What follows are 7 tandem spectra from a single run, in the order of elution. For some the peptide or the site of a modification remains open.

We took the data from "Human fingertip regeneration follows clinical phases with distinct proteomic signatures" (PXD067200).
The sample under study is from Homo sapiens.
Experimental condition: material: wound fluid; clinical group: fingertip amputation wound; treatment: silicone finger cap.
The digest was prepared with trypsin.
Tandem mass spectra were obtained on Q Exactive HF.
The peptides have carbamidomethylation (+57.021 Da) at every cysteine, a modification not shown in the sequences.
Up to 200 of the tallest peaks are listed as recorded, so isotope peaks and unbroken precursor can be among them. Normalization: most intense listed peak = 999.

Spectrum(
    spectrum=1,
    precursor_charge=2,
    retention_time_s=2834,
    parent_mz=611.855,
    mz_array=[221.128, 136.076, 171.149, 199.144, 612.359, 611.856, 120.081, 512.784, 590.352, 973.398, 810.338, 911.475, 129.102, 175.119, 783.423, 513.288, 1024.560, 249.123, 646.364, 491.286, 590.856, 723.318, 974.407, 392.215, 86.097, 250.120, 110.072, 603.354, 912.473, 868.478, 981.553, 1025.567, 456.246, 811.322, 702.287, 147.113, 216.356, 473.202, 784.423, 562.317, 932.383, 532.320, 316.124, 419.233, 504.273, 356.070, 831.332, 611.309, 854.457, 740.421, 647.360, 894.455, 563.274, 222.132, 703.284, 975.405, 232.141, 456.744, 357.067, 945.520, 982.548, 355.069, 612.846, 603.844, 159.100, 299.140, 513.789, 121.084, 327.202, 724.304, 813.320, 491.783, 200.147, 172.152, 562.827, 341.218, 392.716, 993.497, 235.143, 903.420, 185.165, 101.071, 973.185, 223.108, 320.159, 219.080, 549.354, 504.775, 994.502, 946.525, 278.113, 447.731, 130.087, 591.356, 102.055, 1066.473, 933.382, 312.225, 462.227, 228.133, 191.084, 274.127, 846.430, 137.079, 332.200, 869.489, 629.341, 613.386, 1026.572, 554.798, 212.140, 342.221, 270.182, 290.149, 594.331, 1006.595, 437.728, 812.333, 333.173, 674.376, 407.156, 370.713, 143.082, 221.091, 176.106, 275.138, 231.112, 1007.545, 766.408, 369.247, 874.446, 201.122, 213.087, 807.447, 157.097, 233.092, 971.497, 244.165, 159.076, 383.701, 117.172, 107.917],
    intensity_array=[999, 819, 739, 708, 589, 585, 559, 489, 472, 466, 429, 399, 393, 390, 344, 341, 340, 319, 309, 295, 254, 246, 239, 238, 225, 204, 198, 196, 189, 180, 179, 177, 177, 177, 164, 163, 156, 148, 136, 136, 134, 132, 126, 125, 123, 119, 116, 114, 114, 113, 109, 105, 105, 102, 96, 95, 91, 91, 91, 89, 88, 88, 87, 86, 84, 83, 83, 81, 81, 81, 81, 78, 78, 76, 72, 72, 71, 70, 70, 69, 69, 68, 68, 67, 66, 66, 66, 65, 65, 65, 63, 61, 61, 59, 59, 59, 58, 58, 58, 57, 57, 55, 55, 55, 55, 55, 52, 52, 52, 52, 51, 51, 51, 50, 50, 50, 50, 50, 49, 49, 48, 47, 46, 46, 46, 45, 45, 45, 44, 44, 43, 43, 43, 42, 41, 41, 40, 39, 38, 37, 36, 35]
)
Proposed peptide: VVLGAHNLSR(cit)R [90%]
Bond coverage: 10 of 10; Organism: Homo sapiens; Order taken from the database: none
Explained peaks:
- y1 +R, 175.119
- y2 +R(cit), 332.200
- y3 +S, 419.233
- y4 +L, 532.320
- y5 +N, 646.364
- y6 +H, 783.423
- y6++, 392.215
- y7 +A, 854.457
- y8 +G, 911.475
- y8++, 456.246
- y9 +L, 1024.560
- y9++, 512.784
- y10++ +V, 562.317
- b2 +VV, 199.144
- b3 +L, 312.225
- b4 +G, 369.247
- y5-NH3, 629.341
- y6-NH3, 766.408
- y6-NH3++, 383.701
- y8-NH3, 894.455
- y8-NH3++, 447.731
- y9-NH3, 1007.545
- y9-NH3++, 504.273
- a2, 171.149
- precursor++, 611.856
- internal VLG, 270.182
- internal VLGA, 341.218
- immonium L/I, 86.097
- immonium H, 110.072
- a2 M+1, 172.152
- b2 M+1, 200.147
- y6++ M+1, 392.716
- y8++ M+1, 456.744
- y9-NH3++ M+1, 504.775
- y9++ M+1, 513.288
- y9++ M+2, 513.789
- precursor++ M+1, 612.359
- y6 M+1, 784.423
- y8 M+1, 912.473
- y9 M+1, 1025.567
- y9 M+2, 1026.572

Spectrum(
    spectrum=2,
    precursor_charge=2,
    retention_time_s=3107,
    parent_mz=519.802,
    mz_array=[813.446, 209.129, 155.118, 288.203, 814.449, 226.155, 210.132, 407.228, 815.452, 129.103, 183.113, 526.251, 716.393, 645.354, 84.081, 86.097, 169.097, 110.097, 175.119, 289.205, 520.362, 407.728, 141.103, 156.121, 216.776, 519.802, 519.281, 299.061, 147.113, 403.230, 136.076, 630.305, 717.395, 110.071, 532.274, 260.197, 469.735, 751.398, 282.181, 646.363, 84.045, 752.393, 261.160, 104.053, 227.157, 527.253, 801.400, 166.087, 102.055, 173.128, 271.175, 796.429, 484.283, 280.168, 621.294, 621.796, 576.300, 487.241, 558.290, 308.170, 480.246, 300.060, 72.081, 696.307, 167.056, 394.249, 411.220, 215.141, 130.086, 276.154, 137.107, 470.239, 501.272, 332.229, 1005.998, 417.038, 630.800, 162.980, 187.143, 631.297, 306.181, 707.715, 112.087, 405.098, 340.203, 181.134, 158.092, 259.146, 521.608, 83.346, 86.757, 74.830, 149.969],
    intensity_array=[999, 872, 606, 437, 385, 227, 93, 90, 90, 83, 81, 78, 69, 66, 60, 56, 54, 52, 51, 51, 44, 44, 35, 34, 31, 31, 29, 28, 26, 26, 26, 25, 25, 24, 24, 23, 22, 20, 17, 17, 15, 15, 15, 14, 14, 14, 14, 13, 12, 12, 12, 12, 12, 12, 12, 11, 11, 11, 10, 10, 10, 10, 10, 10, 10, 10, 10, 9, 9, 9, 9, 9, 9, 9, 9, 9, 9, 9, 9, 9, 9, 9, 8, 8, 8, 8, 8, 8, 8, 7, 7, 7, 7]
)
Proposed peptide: (+26)-AKPALEDLR [60%]; something else [40%]
Explained peaks:
- y1 +R, 175.119
- y2 +L, 288.203
- y3 +D, 403.230
- y4 +E, 532.274
- y5 +L, 645.354
- y6 +A, 716.393
- y7 +P, 813.446
- y7++, 407.228
- b2 +(+26)-AK, 226.155
- b4 +PA, 394.249
- b7 +LED, 751.398
- y1-NH3, 158.092
- y2-NH3, 271.175
- b2-NH3, 209.129
- b3-NH3, 306.181
- precursor++, 519.802
- internal PA-CO, 141.103
- internal PA, 169.097
- internal PAL, 282.181
- internal PALED, 526.251
- immonium E-H2O, 84.045
- immonium K-NH3, 84.081
- immonium L/I, 86.097
- immonium E, 102.055
- immonium R-NH3, 112.087
- b2-NH3 M+1, 210.132
- b2 M+1, 227.157
- y2 M+1, 289.205
- y7++ M+1, 407.728
- internal PALED M+1, 527.253
- y5 M+1, 646.363
- y6 M+1, 717.395
- y7 M+1, 814.449
- y7 M+2, 815.452

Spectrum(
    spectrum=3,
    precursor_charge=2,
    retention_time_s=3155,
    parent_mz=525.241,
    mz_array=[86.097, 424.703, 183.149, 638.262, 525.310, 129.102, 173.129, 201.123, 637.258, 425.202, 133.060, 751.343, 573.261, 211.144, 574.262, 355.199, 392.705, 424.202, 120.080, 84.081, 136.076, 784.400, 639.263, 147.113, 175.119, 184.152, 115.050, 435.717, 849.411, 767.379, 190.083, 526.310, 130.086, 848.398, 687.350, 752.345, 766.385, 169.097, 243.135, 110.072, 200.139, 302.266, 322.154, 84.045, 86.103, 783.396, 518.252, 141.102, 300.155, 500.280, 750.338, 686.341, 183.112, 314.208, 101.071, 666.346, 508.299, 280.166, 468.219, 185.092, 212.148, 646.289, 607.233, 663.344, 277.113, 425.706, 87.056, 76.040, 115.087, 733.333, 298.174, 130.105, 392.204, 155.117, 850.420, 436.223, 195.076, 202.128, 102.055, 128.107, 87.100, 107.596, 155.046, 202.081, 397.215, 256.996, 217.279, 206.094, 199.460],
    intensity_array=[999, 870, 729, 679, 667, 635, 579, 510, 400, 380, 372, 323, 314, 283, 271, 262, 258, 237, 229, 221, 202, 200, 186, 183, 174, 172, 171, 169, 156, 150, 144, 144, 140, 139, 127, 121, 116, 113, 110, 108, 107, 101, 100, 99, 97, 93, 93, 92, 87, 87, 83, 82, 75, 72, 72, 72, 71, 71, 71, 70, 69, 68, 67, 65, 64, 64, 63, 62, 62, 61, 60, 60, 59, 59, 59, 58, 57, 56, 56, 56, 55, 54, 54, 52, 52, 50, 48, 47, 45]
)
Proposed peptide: SLLEGEGSSGGG [95%]
Bond coverage: 9 of 11; Organism: Homo sapiens; Order taken from the database: S1-L2, E6-G7
Explained peaks:
- y1 +G, 76.040
- y2 +G, 133.060
- y3 +G, 190.083
- y4 +S, 277.113
- y8, 607.233
- b2 +SL, 201.123
- b3 +L, 314.208
- b5 +EG, 500.280
- b7 +EG, 686.341
- y2-H2O, 115.050
- b2-H2O, 183.112
- a2, 173.129
- internal SGG, 202.081
- internal LEG, 300.155
- immonium E-H2O, 84.045
- immonium L/I, 86.097
- immonium E, 102.055
- immonium L/I M+1, 87.100
- b2 M+1, 202.128

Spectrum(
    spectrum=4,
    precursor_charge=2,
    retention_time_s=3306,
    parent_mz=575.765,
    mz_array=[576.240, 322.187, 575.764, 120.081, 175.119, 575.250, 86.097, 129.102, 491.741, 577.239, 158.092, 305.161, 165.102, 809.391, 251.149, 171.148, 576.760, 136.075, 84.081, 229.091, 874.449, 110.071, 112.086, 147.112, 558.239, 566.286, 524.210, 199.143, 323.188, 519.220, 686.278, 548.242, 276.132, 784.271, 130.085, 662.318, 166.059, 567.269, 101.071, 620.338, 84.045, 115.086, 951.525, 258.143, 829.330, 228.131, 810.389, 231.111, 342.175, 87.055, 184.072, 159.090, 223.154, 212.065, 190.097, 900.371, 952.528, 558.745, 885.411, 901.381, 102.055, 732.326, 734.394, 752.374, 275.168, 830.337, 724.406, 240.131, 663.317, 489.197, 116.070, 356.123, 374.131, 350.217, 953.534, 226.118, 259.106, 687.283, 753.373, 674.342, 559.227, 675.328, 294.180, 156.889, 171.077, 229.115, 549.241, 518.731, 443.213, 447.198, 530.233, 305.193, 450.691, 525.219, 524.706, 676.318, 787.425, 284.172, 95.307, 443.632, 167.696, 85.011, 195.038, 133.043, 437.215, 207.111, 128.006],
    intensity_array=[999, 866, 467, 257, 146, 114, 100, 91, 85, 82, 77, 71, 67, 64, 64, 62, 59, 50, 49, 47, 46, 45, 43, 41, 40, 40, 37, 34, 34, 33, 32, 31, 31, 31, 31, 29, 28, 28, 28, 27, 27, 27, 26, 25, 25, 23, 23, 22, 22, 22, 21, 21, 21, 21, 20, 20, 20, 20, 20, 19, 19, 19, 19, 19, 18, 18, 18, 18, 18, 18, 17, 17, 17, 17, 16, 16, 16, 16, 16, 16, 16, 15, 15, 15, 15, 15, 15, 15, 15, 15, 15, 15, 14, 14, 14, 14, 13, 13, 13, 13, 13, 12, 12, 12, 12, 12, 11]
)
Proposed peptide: LHVDPENFR plus an aluminium ion in place of three protons (+23.958 Da), site not determined [90%]
Explained peaks:
- y1 +R, 175.119
- y2 +F, 322.187
- y5 +PEN, 662.318
- y7 +VD(al), 900.371
- y7++, 450.691
- y8++ +H, 519.220
- b2 +LH, 251.149
- b3 +V, 350.217
- b4 +D(al), 489.197
- b7 +PEN, 829.330
- y1-NH3, 158.092
- y2-NH3, 305.161
- y4-NH3, 548.242
- y6-NH3, 784.271
- a2, 223.154
- precursor++, 575.764
- immonium E-H2O, 84.045
- immonium L/I, 86.097
- immonium N, 87.055
- immonium E, 102.055
- immonium H, 110.071
- immonium R-NH3, 112.086
- immonium F, 120.081
- y2 M+1, 323.188
- y4-NH3 M+1, 549.241
- y5 M+1, 663.317
- b7 M+1, 830.337
- y7 M+1, 901.381

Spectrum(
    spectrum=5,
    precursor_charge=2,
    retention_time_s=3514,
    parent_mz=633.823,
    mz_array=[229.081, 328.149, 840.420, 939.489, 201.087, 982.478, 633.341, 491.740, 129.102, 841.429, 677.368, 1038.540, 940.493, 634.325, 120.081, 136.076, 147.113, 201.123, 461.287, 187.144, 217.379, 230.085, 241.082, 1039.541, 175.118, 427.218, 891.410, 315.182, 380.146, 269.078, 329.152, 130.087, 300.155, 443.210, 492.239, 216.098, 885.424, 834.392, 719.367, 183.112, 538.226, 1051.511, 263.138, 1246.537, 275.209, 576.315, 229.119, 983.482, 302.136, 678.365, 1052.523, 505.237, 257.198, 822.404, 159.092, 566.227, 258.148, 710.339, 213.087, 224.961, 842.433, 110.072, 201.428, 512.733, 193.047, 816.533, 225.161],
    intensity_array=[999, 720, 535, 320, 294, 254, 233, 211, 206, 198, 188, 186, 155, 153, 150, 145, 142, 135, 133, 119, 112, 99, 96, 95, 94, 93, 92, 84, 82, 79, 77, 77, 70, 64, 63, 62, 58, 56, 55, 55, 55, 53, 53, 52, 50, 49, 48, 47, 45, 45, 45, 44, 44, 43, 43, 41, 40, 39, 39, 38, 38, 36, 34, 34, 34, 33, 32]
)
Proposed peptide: (+26)-SDVVYTDWKK [85%]; something else [15%]
Bond coverage: 8 of 9; Organism: Homo sapiens; Order taken from the database: S1-D2
Explained peaks:
- y1 +K, 147.113
- y2 +K, 275.209
- y3 +W, 461.287
- y4 +D, 576.315
- y5 +T, 677.368
- y6 +Y, 840.420
- y7 +V, 939.489
- b2 +(+26)-SD, 229.081
- b3 +V, 328.149
- b4 +V, 427.218
- y1-H2O, 129.102
- y1-NH3, 130.087
- y2-H2O, 257.198
- y6-H2O, 822.404
- a2, 201.087
- a3, 300.155
- internal VY, 263.138
- internal WK, 315.182
- internal YTD, 380.146
- internal YTDW, 566.227
- immonium Y, 136.076
- immonium W, 159.092
- b2 M+1, 230.085
- b3 M+1, 329.152
- y5 M+1, 678.365
- y6 M+1, 841.429
- y6 M+2, 842.433
- y7 M+1, 940.493

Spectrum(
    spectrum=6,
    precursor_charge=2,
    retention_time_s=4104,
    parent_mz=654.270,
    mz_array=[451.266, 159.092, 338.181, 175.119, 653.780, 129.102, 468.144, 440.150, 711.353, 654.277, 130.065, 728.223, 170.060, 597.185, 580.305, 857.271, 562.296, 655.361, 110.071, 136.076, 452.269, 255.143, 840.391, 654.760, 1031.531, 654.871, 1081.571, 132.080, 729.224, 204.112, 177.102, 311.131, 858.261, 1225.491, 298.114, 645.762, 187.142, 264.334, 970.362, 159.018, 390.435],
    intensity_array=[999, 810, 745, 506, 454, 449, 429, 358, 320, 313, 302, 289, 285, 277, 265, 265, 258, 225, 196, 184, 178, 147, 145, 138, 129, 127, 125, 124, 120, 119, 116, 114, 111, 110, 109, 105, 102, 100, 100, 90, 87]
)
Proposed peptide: WQEEMELYR + an aluminium ion in place of three protons (+23.958 Da) (site open) [90%]
Organism: Homo sapiens
Explained peaks:
- y1 +R, 175.119
- y2 +Y, 338.181
- y3 +L, 451.266
- y4 +E, 580.305
- y5 +M, 711.353
- y6 +E, 840.391
- b3 +WQE(al), 468.144
- b4 +E, 597.185
- b5 +M, 728.223
- b6 +E, 857.271
- b7 +L, 970.362
- y4-H2O, 562.296
- b2-NH3, 298.114
- a3, 440.150
- precursor-NH3++, 645.762
- immonium Y, 136.076
- immonium W, 159.092
- y3 M+1, 452.269
- b5 M+1, 729.224

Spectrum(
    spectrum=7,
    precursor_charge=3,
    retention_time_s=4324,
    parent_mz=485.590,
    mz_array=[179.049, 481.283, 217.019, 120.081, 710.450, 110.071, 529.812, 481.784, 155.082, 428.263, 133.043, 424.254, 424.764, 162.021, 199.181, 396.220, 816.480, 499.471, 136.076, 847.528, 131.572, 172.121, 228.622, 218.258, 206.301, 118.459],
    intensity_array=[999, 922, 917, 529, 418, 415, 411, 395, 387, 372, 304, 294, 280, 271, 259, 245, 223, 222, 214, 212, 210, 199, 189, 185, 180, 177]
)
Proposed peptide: VRVELLHNPAFC [80%]; something else [20%]
Explained peaks:
- y1 +C, 179.049
- b6, 710.450
- b7 +H, 847.528
- b7++, 424.254
- b8++ +N, 481.283
- b9++ +P, 529.812
- b2-NH3++, 120.081
- immonium H, 110.071
- immonium C(cam), 133.043
- b8++ M+1, 481.784